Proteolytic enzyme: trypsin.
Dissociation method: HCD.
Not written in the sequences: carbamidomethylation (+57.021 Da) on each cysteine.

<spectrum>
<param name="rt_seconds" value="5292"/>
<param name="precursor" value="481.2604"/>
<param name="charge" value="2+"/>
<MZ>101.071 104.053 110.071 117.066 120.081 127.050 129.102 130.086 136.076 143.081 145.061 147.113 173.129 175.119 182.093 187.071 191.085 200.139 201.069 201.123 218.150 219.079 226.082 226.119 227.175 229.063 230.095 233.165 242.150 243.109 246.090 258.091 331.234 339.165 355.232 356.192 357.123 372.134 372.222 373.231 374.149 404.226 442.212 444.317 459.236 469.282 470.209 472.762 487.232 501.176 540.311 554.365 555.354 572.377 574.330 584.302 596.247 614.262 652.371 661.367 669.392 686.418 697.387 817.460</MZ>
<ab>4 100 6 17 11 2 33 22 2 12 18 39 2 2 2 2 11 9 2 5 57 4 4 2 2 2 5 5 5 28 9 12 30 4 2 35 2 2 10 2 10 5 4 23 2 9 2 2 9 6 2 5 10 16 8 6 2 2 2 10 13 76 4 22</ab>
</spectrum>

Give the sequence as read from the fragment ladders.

The precursor at m/z 481.2604 with charge 2+ has a neutral mass of 960.506 Da.

y-ion series, C-terminus onward, starting at 19.018 (water plus a proton):
y1 147.113: +128.095 = K
y2 218.150: +71.037 = A
y3 331.234: +113.084 = L/I
y4 444.317: +113.083 = L/I
y5 572.377: +128.060 = Q
y6 686.418: +114.041 = N
y7 817.460: +131.042 = M
Difference between MH+ and the last y ion: 144.05 = a gap that may be G + S (this step gives no order)

Putting the steps together: <gap 144.05>MNQLLAK. This is not a full sequence. Any L could be I.

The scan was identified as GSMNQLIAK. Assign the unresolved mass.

Gap 144.05 -> GS (144.053)
Peptide mass: 960.506 Da (calculated).

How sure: 0.99
Matched peaks: 104.053 is immonium M; 686.418 is y6; 218.150 is y2; 147.113 is y1; 356.192 is NQL internal; 129.102 is y1-H2O; 331.234 is y3; 243.109 is NQ internal; 444.317 is y4; 130.086 is y1-NH3; 817.460 is y7; 145.061 is b2; 117.066 is a2; 572.377 is y5; 669.392 is y6-NH3; 258.091 is b3-H2O; 191.085 is SM-CO internal; 555.354 is y5-NH3; 374.149 is MNQ internal; 487.232 is MNQL internal; 246.090 is MN internal; 200.139 is y2-H2O; 501.176 is b5-NH3; 242.150 is QL internal; 201.123 is y2-NH3; 101.071 is immonium Q; 219.079 is SM internal; 355.232 is QLI internal; 372.134 is b4-H2O; 201.069 is SM-H2O internal; 227.175 is LI internal; 127.050 is b2-H2O; 614.262 is b6-NH3